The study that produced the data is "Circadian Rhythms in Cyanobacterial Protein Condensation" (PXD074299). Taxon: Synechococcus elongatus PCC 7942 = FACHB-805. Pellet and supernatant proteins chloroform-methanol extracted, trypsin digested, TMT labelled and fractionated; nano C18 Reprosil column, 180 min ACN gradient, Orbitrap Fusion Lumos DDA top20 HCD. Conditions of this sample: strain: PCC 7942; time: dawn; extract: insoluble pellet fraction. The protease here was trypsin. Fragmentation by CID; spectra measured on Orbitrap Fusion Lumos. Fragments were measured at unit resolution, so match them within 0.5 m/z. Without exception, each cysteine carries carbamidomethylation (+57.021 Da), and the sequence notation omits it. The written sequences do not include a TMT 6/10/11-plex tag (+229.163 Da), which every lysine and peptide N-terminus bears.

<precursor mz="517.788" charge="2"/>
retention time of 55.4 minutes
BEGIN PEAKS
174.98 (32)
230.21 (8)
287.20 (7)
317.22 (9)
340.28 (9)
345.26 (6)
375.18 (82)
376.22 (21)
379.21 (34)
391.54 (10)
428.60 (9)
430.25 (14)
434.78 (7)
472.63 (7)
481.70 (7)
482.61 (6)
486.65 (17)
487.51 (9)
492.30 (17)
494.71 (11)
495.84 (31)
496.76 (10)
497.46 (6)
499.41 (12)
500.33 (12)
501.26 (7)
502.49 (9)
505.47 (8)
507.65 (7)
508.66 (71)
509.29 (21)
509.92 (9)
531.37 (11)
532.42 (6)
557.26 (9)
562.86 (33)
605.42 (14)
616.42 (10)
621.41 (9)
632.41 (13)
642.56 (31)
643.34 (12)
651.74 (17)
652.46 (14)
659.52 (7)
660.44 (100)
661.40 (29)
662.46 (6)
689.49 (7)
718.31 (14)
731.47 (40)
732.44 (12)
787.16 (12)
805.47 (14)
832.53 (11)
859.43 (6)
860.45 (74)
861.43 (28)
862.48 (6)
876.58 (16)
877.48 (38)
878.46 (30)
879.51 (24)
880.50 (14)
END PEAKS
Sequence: SLTEAER
Estimated confidence: 99%
Modifications: only the fixed ones; Molecular formula: C40[13C]4H76N11[15N]O16; Theoretical neutral mass: 1033.5607 Da; Intensity explained: 48%; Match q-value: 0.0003; From protein: Heat shock protein DnaJ-like (Synpcc7942_1789, Q31MA0); Protein positions: 297-303; Precursor neutral mass: 1033.561 Da; Order not shown by the fragments: none
Fragment ions:
174.98 y1
375.18 y3
605.42 y5
718.31 y6
317.22 b1
430.25 b2
531.37 b3
660.44 b4
731.47 b5
860.45 b6
287.20 y2-NH3
632.41 a4
508.66 precursor-H2O²⁺
376.22 y3 iso1
661.40 b4 iso1
732.44 b5 iso1
861.43 b6 iso1